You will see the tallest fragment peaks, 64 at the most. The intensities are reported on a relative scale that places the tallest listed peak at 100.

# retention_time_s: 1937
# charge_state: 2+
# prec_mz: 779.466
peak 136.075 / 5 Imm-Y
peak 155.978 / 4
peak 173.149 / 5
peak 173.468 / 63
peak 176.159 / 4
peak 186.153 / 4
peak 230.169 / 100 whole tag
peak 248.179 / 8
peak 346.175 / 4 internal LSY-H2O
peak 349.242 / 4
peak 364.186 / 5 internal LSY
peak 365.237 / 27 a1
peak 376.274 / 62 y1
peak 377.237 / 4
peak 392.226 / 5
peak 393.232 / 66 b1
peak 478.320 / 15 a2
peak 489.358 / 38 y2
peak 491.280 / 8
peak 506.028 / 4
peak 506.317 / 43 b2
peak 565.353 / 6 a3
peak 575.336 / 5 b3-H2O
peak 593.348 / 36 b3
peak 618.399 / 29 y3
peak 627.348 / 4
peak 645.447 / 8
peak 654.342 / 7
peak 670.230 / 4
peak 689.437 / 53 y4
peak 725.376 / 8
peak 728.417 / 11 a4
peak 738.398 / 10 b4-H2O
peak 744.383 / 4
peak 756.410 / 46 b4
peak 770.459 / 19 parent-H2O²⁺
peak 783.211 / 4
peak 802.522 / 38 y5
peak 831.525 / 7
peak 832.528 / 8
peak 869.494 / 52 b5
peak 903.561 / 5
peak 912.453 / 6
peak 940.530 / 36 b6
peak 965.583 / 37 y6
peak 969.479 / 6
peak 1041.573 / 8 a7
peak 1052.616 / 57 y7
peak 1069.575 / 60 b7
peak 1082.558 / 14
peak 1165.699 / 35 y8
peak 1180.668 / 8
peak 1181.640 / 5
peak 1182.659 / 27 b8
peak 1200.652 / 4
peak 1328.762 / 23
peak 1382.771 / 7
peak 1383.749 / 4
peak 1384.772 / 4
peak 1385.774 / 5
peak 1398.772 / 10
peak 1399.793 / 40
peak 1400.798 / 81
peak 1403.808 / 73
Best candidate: [+229.1629]-YLSYLAEIK[+229.1629] [99%]
PTMs: a TMT 6/10/11-plex tag on the N-terminus and a TMT 6/10/11-plex tag on K9 | Formula: C69[13C]8H122N12[15N]2O19 | Calculated monoisotopic mass: 1556.9220 Da | Share of listed intensity explained: 67% | Bonds covered: 8 of 8 | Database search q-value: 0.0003 | Taxon: Chaetomium thermophilum | Measured neutral mass: 1556.917 Da | Residues whose order the peaks leave open: none

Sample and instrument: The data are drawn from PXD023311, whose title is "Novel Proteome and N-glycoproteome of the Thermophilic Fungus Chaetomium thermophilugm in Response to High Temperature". Sample organism: Thermochaetoides thermophila. Conditions of this sample: strain: CGMCC 3.17990; material: mycelium; medium: CCM medium; time: 3 days growth; temperature: 30, 50 and 55 °C mixed in one TMT set; fraction: 17. Digested with trypsin. Measured on Q Exactive Plus (HCD).